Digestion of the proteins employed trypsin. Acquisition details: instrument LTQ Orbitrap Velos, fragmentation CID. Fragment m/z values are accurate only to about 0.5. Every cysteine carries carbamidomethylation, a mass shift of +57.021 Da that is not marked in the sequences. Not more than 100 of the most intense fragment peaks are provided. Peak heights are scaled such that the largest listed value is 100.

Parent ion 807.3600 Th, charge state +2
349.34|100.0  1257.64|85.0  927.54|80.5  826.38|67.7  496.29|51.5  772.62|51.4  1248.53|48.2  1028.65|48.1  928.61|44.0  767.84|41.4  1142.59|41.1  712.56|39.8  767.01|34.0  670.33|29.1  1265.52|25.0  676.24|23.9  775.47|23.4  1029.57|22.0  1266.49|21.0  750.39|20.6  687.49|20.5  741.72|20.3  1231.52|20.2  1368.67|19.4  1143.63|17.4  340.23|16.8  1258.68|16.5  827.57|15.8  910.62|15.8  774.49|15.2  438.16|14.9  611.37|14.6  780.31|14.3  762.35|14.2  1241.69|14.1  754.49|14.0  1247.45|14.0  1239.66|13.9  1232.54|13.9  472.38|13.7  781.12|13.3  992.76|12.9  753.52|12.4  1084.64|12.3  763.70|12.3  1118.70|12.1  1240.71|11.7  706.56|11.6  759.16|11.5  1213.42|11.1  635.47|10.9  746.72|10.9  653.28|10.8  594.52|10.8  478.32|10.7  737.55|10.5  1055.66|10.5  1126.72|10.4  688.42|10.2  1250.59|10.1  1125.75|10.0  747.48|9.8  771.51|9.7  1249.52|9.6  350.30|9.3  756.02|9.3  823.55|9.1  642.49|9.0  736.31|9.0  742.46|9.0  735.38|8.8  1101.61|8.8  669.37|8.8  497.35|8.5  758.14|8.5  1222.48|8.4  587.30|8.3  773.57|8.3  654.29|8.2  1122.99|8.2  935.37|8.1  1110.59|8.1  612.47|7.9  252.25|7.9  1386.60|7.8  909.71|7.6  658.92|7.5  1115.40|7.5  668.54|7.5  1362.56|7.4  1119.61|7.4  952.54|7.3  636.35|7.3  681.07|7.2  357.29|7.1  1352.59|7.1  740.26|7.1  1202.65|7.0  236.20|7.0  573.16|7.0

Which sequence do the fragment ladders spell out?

Precursor record: m/z 807.3600 | charge 2+ | neutral mass 1612.705 Da.

y fragments, read from the C-terminus, starting with one water and one proton (19.018):
y? 252.25: +233.23 = an unresolved gap
y? 349.34: +97.09 = P
y? 496.29: +146.95 = maybe F, or M(+15.99)
y? 611.37: +115.08 = D
y? 712.56: +101.19 = T
y? 826.38: +113.82 = N
y? 927.54: +101.16 = T
y? 1028.65: +101.11 = T
y? 1142.59: +113.94 = N
y? 1257.64: +115.05 = D
Gap from the last y ion to MH+: 356.07 = an unresolved gap

b series | from N-terminus | start H+ (1.007):
b? 357.29: +356.28 = an unresolved gap
b? 472.38: +115.09 = D
b? 687.49: +215.11 = perhaps K/Q + S, or N + T (order unknown)
b? 1118.70: +431.21 = an unresolved gap
b? 1265.52: +146.82 = maybe F, or M(+15.99)
b? 1362.56: +97.04 = P
End of the b ladder to MH+ - H2O: 233.14 = an unresolved gap

Partial sequence: [gap 356.28]DNTTNTD[gap 146.82]P[gap 233.23].

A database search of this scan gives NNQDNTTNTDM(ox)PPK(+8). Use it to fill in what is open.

NNQ weighs 356.144, for the gap of 356.28.
M(ox) weighs 147.035, for the gap of 146.82.
PK(+8) weighs 233.162, for the gap of 233.23.
Calculated mass 1612.688 Da; observed 1612.705 Da.

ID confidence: 0.99
Identified fragments: [(252.25, "y2"), (349.34, "y3"), (496.29, "y4"), (611.37, "y5"), (712.56, "y6"), (826.38, "y7"), (927.54, "y8"), (1028.65, "y9"), (1142.59, "y10"), (1257.64, "y11"), (750.39, "y13²⁺"), (357.29, "b3"), (472.38, "b4"), (687.49, "b6"), (1118.70, "b10"), (1265.52, "b11"), (1362.56, "b12"), (478.32, "y4-H2O"), (1239.66, "y11-H2O"), (1368.67, "y12-NH3"), (340.23, "b3-NH3"), (669.37, "b6-H2O"), (670.33, "b6-NH3"), (1247.45, "b11-H2O"), (1248.53, "b11-NH3"), (350.30, "y3 13C"), (497.35, "y4 13C"), (688.42, "b6 13C"), (827.57, "y7 13C"), (928.61, "y8 13C"), (1029.57, "y9 13C"), (1119.61, "b10 13C"), (1143.63, "y10 13C"), (1240.71, "y11-H2O 13C"), (1249.52, "b11-NH3 13C"), (1258.68, "y11 13C"), (1266.49, "b11 13C")]